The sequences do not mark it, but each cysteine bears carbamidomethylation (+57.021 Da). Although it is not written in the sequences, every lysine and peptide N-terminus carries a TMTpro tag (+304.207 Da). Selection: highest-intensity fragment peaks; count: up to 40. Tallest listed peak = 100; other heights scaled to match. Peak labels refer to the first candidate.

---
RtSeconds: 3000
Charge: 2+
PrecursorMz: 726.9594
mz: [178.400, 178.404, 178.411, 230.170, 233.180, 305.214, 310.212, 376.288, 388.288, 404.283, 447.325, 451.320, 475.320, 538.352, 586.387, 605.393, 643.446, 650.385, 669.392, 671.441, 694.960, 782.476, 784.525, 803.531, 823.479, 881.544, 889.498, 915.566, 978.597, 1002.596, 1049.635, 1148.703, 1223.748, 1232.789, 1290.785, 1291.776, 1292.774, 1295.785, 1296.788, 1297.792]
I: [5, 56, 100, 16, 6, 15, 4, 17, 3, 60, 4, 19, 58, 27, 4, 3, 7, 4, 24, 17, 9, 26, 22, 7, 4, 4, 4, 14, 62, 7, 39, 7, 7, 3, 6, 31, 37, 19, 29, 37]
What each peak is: y1 +K (451.320) | y2 +S (538.352) | y3 +M (669.392) | y4 +L (782.476) | y5 +V (881.544) | y6 +P (978.597) | y7 +A (1049.635) | b1 +V (404.283) | b2 +A (475.320) | b4 +PV (671.441) | b5 +L (784.525) | b6 +M (915.566) | b7 +S (1002.596) | a1 (376.288) | a2 (447.325) | a4 (643.446) | PVL internal (310.212) | cleaved tag (305.214)
Top hit: VAPVLMSK - secure
PTMs: only the fixed ones
Chemical formula: C54[13C]14H119N11[15N]4O16S
Precursor mass error: +0.8 ppm
Cleavages seen: 7 of 7
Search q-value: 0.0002
Precursor neutral mass: 1451.904 Da
Cleavage: one end was not made by the enzyme

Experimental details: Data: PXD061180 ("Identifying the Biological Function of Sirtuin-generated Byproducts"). This sample is of Homo sapiens origin. Sample conditions: strain: HCT116; material: cell lysate; extract: soluble fraction after 48-58 °C heat gradient; multiplexed treatments: water control, O-acetyl-ADP-ribose, ADP-ribose, nicotinamide, NAD, AMP (1 mM each). Enzyme used for proteolysis: trypsin. Tandem mass spectra were obtained on Orbitrap Fusion Lumos by means of HCD fragmentation.